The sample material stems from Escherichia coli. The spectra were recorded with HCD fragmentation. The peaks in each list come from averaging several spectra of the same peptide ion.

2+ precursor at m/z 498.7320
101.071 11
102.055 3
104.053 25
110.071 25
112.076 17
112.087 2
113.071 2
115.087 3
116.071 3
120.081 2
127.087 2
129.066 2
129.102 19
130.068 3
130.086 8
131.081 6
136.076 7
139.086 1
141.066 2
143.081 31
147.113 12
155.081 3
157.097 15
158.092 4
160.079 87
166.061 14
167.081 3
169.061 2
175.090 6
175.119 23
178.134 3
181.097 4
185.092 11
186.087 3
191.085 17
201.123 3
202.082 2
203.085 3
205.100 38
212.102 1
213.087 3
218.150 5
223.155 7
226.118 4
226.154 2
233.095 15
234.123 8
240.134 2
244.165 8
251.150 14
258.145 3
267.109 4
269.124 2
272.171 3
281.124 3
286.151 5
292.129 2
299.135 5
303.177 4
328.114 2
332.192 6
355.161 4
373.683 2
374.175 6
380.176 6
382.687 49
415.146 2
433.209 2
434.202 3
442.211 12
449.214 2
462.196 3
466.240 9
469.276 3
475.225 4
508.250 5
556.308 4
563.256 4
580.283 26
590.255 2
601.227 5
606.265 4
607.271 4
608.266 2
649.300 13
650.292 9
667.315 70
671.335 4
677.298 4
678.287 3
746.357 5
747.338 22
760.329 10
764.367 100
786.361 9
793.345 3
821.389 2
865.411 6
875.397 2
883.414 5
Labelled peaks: {"175.119": "y1+", "303.177": "y2+", "466.240": "y3+", "580.283": "y4+", "667.315": "y5+", "764.367": "y6+", "382.687": "y6++", "865.411": "y7+", "433.209": "y7++", "233.095": "b2+", "158.092": "y1-NH3+", "286.151": "y2-NH3+", "449.214": "y3-NH3+", "563.256": "y4-NH3+", "649.300": "y5-H2O+", "650.292": "y5-NH3+", "746.357": "y6-H2O+", "747.338": "y6-NH3+", "373.683": "y6-H2O++", "374.175": "y6-NH3++", "205.100": "a2+", "157.097": "int PS-CO", "167.081": "int PS-H2O", "185.092": "int PS", "202.082": "int SN", "281.124": "int PSN-H2O", "292.129": "int YQ", "299.135": "int PSN", "462.196": "int PSNY", "590.255": "int PSNYQ", "101.071": "immonium Q", "104.053": "immonium M", "112.087": "immonium R-NH3", "136.076": "immonium Y"}
Proposed sequence: MTPSNYQR
How sure: 0.99
Formula: C41H65N13O14S
Calculated monoisotopic mass: 995.4495 Da
Explained intensity: 52%
Source protein: Uncharacterized MFS-type transporter YhjX (yhjX, P37662)
Protein's organism: Escherichia coli
Residues the ladder does not order: none